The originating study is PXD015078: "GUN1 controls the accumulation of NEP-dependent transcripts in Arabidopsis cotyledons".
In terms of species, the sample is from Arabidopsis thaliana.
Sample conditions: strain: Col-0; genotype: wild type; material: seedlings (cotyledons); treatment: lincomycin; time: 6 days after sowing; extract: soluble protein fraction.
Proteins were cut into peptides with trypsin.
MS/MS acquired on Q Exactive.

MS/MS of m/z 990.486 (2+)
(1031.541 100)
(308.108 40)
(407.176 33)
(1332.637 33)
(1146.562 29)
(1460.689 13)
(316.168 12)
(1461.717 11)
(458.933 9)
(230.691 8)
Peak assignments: y9 at 1031.541 | y10 +D at 1146.562 | y11 +W at 1332.637 | y12 +Q at 1460.689 | b2 +FC(+57.02) at 308.108 | b3 +V at 407.176
What it could be:
* FC(+57.02)VLQWDPESSELITR, very likely, 90%
Modified residues: carbamidomethylation on C2
Molecular formula: C88H134N22O28S
Observed mass: 1978.957 Da